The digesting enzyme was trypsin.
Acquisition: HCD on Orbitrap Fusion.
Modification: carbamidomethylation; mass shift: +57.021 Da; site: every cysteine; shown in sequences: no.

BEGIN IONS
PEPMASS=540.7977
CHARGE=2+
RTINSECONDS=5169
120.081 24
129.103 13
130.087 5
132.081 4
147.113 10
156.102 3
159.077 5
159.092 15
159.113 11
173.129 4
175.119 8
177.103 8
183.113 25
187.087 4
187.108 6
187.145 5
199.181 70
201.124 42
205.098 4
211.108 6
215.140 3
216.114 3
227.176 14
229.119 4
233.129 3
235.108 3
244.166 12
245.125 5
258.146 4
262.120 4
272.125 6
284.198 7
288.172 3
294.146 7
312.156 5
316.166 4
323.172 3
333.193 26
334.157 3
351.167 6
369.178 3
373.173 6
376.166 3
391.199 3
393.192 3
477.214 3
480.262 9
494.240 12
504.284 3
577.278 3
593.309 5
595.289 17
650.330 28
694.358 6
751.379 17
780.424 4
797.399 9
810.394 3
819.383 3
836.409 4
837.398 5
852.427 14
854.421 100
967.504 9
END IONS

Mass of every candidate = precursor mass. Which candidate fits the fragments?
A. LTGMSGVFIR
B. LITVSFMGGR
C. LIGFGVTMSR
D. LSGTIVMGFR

C, namely LIGFGVTMSR. Compare the matched b and y ions: 3 for A, 4 for B, 10 for C and 4 for D.

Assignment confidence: 99%
Peaks accounted for: 120.081 [F immonium] | 173.129 [int VT-CO] | 175.119 [y1] | 177.103 [int GF-CO] | 183.113 [int VT-H2O] | 199.181 [a2] | 201.124 [int VT] | 205.098 [int GF] | 227.176 [b2] | 245.125 [y2-NH3] | 258.146 [int GVT] | 262.120 [int GFG] | 284.198 [b3] | 376.166 [y3-NH3] | 393.192 [y3] | 477.214 [y4-NH3] | 494.240 [y4] | 593.309 [y5] | 650.330 [y6] | 797.399 [y7] | 836.409 [y8-H2O] | 837.398 [y8-NH3] | 854.421 [y8] | 967.504 [y9]